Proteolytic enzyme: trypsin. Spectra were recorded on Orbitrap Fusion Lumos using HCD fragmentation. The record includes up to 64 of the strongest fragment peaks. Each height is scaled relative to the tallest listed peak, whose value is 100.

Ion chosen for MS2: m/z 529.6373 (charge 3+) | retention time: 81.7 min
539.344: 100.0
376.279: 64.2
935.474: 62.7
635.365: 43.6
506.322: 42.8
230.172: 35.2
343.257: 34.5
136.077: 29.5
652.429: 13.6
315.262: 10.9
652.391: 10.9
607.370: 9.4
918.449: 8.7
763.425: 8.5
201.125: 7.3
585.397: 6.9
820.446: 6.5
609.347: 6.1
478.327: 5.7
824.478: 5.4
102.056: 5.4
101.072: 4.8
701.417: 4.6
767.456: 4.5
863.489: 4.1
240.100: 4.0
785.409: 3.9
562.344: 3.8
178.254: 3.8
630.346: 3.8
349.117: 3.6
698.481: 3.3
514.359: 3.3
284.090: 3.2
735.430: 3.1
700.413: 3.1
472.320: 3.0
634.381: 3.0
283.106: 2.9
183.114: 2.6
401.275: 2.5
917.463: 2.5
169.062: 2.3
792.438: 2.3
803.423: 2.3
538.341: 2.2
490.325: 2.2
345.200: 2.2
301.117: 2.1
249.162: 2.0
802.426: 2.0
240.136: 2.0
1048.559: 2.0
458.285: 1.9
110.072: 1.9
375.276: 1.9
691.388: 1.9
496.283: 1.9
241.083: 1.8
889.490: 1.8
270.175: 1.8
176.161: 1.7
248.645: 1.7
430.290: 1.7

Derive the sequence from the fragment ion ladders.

The precursor has m/z 529.6373 and charge 3+, which gives a neutral mass of 1585.890 Da.

y ladder, read from the C-terminal end, beginning with water plus a proton (19.018):
y1 376.279: +357.261 = K(+229.16)
y2 539.344: +163.065 = Y
y3 652.429: +113.085 = L/I
y4 767.456: +115.027 = D
y5 824.478: +57.022 = G
Last y ion to whole peptide (MH+): 762.42 = a gap, not read here

b series, N-terminal residue first, counted from a proton (1.007):
b1 343.257: +342.250 = L/I with the terminal +229.16
b2 506.322: +163.065 = Y
b3 635.365: +129.043 = E
b4 763.425: +128.060 = Q
b5 820.446: +57.021 = G
b6 935.474: +115.028 = D
b7 1048.559: +113.085 = L/I
Last b ion to whole peptide (MH+, less water): 520.33 = possibly K(+229.16) + Y

The sequence assigned to this spectrum is [TMT6plex]-LYEQGDIYK[TMT6plex], and its computed mass is 1585.876 Da. The ladders do not distinguish L from I.

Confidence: 99%
Fragment assignments: immonium Q = 101.07 | immonium E = 102.06 | immonium Y = 136.08 | cleaved tag = 230.17 | y2^2 = 270.18 | int. QGD = 301.12 | a1 = 315.26 | b1 = 343.26 | y1 = 376.28 | a2 = 478.33 | b2 = 506.32 | y2 = 539.34 | a3 = 607.37 | b3 = 635.37 | y3 = 652.43 | a4 = 735.43 | b4 = 763.43 | y4 = 767.46 | b5-NH3 = 803.42 | b5 = 820.45 | y5 = 824.48 | b6-H2O = 917.46 | b6-NH3 = 918.45 | b6 = 935.47 | b7 = 1048.56